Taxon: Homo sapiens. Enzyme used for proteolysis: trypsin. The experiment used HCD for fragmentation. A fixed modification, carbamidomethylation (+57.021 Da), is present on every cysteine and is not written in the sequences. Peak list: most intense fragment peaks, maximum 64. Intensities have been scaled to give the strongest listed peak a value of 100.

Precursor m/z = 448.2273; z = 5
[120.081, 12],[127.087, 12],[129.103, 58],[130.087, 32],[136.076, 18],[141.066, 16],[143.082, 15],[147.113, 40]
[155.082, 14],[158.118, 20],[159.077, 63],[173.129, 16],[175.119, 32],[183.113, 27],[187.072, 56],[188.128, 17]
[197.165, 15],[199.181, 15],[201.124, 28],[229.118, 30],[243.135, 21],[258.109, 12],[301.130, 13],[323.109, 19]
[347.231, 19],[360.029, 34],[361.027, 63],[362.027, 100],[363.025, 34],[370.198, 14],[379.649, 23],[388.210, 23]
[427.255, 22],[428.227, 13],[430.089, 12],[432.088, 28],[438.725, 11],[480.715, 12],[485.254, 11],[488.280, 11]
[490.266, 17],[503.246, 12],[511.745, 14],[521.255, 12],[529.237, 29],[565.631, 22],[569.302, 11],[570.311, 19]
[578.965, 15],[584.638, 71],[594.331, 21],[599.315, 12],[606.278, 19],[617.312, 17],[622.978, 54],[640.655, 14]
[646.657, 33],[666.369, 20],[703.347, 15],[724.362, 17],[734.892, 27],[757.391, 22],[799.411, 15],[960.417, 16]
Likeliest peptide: LDAADGPEHGRPATHLHDTVK (0.99)
PTMs: none | Share of listed intensity explained: 33% | Protein: Mastermind-like protein 1 (MAML1, Q92585) | Location: 92-112 | Species: Homo sapiens | Stretches of unproven order: L1-D2, G10-L16, H17-D18, T19-V20
Annotation:
[120.081, 12] "?",[127.087, 12] "?",[129.103, 58] "y1-H2O",[130.087, 32] "y1-NH3",[136.076, 18] "?",[141.066, 16] "?",[143.082, 15] "?",[147.113, 40] "y1"
[155.082, 14] "?",[158.118, 20] "?",[159.077, 63] "?",[173.129, 16] "?",[175.119, 32] "?",[183.113, 27] "?",[187.072, 56] "?",[188.128, 17] "?"
[197.165, 15] "?",[199.181, 15] "?",[201.124, 28] "a2",[229.118, 30] "b2",[243.135, 21] "?",[258.109, 12] "DAA internal",[301.130, 13] "?",[323.109, 19] "?"
[347.231, 19] "y3",[360.029, 34] "?",[361.027, 63] "?",[362.027, 100] "?",[363.025, 34] "?",[370.198, 14] "?",[379.649, 23] "?",[388.210, 23] "HLH internal"
[427.255, 22] "?",[428.227, 13] "?",[430.089, 12] "?",[432.088, 28] "?",[438.725, 11] "?",[480.715, 12] "?",[485.254, 11] "?",[488.280, 11] "?"
[490.266, 17] "y13(3+)",[503.246, 12] "?",[511.745, 14] "?",[521.255, 12] "?",[529.237, 29] "?",[565.631, 22] "y15(3+)",[569.302, 11] "?",[570.311, 19] "?"
[578.965, 15] "?",[584.638, 71] "y16(3+)",[594.331, 21] "?",[599.315, 12] "y5",[606.278, 19] "?",[617.312, 17] "?",[622.978, 54] "y17(3+)",[640.655, 14] "?"
[646.657, 33] "y18(3+)",[666.369, 20] "y12(2+)",[703.347, 15] "?",[724.362, 17] "?",[734.892, 27] "y13(2+)",[757.391, 22] "?",[799.411, 15] "y14(2+)",[960.417, 16] "?"